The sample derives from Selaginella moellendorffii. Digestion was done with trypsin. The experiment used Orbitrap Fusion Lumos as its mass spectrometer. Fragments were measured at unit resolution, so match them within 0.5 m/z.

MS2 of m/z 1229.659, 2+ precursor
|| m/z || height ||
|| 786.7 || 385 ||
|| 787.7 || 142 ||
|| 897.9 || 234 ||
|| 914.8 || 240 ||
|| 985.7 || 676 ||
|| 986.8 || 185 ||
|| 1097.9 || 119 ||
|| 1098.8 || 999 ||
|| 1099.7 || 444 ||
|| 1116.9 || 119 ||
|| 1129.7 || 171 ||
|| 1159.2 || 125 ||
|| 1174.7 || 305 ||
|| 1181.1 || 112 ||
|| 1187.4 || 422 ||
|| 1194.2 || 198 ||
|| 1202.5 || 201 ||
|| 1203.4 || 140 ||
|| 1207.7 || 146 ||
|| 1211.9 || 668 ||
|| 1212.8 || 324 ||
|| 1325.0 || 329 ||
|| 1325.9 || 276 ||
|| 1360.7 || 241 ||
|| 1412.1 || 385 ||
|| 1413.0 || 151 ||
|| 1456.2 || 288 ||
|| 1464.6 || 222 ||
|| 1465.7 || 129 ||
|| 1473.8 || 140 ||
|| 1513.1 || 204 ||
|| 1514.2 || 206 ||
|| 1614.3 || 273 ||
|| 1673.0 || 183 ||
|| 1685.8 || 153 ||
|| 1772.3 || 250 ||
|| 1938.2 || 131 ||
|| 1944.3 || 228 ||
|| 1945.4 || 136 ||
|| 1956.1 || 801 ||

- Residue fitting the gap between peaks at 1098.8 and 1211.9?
  gap=113.1; residue=leucine or isoleucine (L/I); residue mass=113.1

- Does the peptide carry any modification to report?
  Negative.

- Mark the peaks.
  786.7 [y8+]; 914.8 [y9+]; 985.7 [y10+]; 1098.8 [y11+]; 1211.9 [y12+]; 1325.0 [y13+]; 1412.1 [y14+]; 1513.1 [y15+]; 1614.3 [y16+]; 1772.3 [y18+]; 1944.3 [y20+]; 1473.8 [b15+]; 1673.0 [b17+]; 1938.2 [b20-H2O+]; 787.7 [y8+ iso1]; 986.8 [y10+ iso1]; 1099.7 [y11+ iso1]; 1212.8 [y12+ iso1]; 1325.9 [y13+ iso1]; 1413.0 [y14+ iso1]; 1514.2 [y15+ iso1]; 1945.4 [y20+ iso1]

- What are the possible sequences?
  TNDLAGDGTTTSLILAQGLIAEGVK 0.99